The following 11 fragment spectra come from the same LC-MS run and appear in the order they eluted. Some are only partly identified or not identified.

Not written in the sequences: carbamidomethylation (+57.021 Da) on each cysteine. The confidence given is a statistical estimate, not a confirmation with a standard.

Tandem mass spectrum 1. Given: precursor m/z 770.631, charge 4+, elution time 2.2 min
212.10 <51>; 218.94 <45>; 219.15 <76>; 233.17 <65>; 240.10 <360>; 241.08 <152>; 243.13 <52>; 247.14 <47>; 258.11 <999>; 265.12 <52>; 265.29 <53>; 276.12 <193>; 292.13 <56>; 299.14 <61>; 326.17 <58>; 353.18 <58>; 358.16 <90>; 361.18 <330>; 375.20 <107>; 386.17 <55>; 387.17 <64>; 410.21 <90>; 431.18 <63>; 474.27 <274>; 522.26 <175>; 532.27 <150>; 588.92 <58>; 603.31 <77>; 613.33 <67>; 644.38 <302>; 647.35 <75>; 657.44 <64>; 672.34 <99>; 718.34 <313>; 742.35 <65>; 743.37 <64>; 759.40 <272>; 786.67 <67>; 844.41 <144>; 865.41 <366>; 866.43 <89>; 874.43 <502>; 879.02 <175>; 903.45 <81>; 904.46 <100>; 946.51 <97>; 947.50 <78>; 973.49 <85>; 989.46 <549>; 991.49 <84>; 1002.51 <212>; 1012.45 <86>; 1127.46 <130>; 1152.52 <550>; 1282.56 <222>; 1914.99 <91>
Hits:
1. EQLGMLATFISPNSPVIEYDDDGLIGER (medium, 75%)
2. EQLGMLTAFISPNSPVIEYDDDGLIGER (very low, 10%)
Marked peaks for the leading candidate: 212.10 = int. PN; 240.10 = b2-H2O; 241.08 = b2-NH3; 243.13 = int. IE; 258.11 = b2; 299.14 = int. SPN; 353.18 = b3-H2O; 361.18 = y3; 386.17 = int. SPNS; 410.21 = b4-H2O; 474.27 = y4; 644.38 = y6; 672.34 = b6; 743.37 = b7; 759.40 = y7; 844.41 = b8; 874.43 = y8; 973.49 = b9-H2O; 989.46 = y9; 991.49 = b9; 1152.52 = y10

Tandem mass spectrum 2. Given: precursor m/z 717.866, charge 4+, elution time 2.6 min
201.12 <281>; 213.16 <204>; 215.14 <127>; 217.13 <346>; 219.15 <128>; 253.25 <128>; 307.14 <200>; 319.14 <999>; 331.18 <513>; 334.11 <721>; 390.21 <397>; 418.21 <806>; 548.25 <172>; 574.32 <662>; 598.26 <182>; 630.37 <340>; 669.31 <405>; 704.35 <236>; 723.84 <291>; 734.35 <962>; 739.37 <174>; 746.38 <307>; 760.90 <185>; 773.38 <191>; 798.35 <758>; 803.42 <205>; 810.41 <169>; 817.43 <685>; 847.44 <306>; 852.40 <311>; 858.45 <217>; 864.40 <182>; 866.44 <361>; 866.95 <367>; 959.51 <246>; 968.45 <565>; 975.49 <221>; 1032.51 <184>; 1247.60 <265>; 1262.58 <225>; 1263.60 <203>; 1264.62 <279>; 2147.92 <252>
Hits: unknown

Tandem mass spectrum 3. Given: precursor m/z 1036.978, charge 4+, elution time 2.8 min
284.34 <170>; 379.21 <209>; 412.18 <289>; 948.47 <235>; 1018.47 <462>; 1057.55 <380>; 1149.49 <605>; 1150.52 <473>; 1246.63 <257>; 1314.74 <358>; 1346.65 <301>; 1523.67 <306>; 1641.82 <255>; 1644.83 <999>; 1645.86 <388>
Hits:
1. YHDQFIVDMIQGGAGTSTNM(ox)NM(ox)NEVIANLALEYMGHK (low, 50%)
Marked peaks: 948.47 = y8; 1018.47 = b8; 1149.49 = b9; 1246.63 = y11

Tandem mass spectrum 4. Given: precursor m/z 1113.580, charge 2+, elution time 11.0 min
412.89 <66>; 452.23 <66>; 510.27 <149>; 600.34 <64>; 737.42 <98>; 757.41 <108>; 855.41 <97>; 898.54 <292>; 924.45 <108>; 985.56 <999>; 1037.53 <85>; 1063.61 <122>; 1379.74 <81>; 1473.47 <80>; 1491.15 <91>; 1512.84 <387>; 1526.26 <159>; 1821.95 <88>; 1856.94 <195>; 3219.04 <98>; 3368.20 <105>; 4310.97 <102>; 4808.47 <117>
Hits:
1. HKTNQEIPQIITSFQANEK (low, 60%)
Marked peaks: 510.27 = y9-H2O(2+); 924.45 = y8; 1037.53 = y9

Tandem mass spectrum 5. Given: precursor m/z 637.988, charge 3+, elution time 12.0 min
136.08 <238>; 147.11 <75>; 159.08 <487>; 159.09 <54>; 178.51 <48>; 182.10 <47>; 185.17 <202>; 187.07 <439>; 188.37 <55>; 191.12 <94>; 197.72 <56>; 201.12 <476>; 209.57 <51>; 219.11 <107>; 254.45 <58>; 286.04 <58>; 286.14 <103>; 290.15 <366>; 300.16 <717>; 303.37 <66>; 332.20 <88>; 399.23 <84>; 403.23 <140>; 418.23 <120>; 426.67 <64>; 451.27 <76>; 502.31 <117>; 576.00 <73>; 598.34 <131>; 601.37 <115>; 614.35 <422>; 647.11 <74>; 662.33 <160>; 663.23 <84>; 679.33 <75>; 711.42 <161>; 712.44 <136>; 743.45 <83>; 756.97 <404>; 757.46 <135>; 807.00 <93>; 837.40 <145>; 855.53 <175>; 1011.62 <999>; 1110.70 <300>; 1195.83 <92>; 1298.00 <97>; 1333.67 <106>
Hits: none found
Seems to contain ions of: DALVAFALVGVLKPVVGDK/3 at m/z 637.72, with 147.11 = y1; 187.07 = b2; 300.16 = b3; 399.23 = b4; 418.23 = y4; 614.35 = y6; 855.53 = y8; 1011.62 = y10

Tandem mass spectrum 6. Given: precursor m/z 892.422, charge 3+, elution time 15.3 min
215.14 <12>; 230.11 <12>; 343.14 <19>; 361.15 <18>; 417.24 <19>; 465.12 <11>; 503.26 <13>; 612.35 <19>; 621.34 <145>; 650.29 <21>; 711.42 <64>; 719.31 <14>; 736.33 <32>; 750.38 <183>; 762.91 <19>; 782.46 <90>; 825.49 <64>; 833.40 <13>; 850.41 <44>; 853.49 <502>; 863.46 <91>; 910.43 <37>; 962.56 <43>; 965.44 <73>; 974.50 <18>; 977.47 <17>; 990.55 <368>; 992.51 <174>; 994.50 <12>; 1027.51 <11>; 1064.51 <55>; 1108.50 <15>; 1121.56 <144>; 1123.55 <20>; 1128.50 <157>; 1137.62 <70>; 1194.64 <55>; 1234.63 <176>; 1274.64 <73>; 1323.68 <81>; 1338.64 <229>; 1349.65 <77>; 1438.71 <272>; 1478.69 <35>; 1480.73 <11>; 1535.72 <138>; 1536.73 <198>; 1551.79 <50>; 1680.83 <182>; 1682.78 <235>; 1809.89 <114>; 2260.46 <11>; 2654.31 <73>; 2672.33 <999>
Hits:
1. ITNEMFIQMTQPIYDSLM(ox)NVDR (fairly high, 90%)
Marked peaks: 215.14 = b2; 503.26 = y4; 650.29 = y5; 719.31 = b6-NH3; 736.33 = b6; 833.40 = y7-NH3; 850.41 = y7; 965.44 = y8; 977.47 = b8; 1064.51 = y9-CH4SO; 1108.50 = b9; 1128.50 = y9; 1274.64 = y11-CH4SO; 1338.64 = y11
Probably mixed in: IRDNIVAAHFGEDLEEIEGFLER/3 at m/z 891.45, with 417.24 = y3; 612.35 = b5; 621.34 = y5; 711.42 = b6; 750.38 = y6; 853.49 = b8; 863.46 = y7; 990.55 = b9; 1137.62 = b10; 1194.64 = b11; 1234.63 = y10; 1323.68 = b12; 1349.65 = y11; 1438.71 = b13; 1478.69 = y12; 1535.72 = y13; 1551.79 = b14; 1680.83 = b15; 1682.78 = y14

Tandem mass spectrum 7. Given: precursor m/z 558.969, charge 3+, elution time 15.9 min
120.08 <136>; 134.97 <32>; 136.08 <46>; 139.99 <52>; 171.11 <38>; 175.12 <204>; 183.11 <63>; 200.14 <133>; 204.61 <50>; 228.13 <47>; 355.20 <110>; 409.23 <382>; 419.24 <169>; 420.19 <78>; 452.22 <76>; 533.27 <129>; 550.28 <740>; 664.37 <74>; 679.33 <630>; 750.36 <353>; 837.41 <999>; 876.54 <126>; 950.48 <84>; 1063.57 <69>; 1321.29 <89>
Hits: none found

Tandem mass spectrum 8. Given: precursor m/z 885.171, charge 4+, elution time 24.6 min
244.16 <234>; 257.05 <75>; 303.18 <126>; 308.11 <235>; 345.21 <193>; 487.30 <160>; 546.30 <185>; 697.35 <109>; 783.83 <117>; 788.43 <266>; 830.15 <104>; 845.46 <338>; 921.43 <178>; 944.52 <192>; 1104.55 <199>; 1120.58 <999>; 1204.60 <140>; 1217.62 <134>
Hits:
1. FCPTGGISADNMHSYLNLENVLCVGGSWLTPK (fairly high, 90%)
Protein match: 2-dehydro-3-deoxy-phosphogluconate aldolase (F7218_06750, A0A7K1P1I2)
Protein positions: 155-186
Marked peaks: 244.16 = y2; 308.11 = b2; 345.21 = y3; 788.43 = y7; 845.46 = y8; 944.52 = y9; 1104.55 = y10; 1217.62 = y11

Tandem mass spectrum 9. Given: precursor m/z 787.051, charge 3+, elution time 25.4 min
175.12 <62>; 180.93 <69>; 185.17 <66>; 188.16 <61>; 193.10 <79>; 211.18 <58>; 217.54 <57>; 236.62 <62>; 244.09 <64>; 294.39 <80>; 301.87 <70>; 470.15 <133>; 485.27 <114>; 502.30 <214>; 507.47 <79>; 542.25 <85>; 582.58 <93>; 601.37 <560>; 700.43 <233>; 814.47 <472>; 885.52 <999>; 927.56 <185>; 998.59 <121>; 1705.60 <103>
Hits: unidentified

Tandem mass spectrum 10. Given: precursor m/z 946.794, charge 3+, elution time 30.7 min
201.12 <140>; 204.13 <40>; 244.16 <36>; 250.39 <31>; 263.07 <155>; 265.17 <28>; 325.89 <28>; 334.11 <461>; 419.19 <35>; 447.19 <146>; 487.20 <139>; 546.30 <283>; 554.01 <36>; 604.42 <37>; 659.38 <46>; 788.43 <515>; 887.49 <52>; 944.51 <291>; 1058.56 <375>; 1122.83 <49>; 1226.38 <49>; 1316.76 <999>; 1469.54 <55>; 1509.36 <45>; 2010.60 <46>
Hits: unassigned

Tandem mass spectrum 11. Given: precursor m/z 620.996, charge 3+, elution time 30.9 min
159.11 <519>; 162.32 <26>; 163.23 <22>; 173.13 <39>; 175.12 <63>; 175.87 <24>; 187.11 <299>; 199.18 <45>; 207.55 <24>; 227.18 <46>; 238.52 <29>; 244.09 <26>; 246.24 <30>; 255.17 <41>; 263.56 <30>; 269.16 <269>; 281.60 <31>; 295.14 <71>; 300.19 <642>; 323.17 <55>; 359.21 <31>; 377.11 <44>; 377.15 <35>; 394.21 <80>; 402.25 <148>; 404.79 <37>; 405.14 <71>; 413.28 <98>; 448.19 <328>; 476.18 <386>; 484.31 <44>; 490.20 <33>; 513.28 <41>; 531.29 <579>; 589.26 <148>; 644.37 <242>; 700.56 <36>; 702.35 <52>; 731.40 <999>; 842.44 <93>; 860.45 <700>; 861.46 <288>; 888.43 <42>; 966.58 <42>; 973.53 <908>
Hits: no reliable match

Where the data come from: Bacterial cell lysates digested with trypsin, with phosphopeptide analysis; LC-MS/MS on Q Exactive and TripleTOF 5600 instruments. Conditions of this sample: organism: Helicobacter pylori. Proteins were proteolysed with trypsin.